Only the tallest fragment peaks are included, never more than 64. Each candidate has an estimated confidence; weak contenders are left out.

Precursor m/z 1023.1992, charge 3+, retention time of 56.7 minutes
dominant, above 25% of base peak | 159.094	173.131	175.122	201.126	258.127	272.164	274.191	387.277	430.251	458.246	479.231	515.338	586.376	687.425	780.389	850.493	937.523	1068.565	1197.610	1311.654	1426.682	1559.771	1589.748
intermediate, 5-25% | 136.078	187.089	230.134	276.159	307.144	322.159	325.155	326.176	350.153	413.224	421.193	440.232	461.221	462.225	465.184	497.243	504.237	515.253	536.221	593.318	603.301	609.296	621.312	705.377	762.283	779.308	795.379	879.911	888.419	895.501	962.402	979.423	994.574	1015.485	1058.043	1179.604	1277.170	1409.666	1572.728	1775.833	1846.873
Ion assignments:
ion	m/z
y14^2+	780.389
y14	1559.771
y24^2+	1277.170
b6-H2O	497.243
y2	276.159
b6	515.253
y5	609.296
y3-H2O^2+	187.089
y4	462.225
y20^2+	1058.043
Sequence: TAGPSTPVEITGLNAVPQAGDHFVVFADEK
Reliability: possible
Neutral mass: 3066.576 Da
Likely also present: TVAWYDNEMSYTAQLVR, 2+, precursor 1024.00. Ions: y1 175.122, b2 201.126, b3 272.164, y2 274.191, y3 387.277, b4 458.246, y4 515.338, y5 586.376, b5 621.312, y6 687.425, y7 850.493, y8 937.523, b8 979.423, y9 1068.565, y10 1197.610, y11 1311.654, y12 1426.682, y13 1589.748, y14 1775.833, y15 1846.873

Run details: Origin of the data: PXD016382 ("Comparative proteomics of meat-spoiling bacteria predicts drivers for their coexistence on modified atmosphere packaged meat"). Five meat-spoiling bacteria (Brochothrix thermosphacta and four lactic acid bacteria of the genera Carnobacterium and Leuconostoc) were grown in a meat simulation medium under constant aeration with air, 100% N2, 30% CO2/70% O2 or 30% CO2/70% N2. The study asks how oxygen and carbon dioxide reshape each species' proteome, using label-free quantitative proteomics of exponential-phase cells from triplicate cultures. Sample conditions: material: bacterial cells; medium: meat simulation medium; time: exponential growth phase. The digesting enzyme was trypsin. Run on Q Exactive HF-X, fragmented with HCD.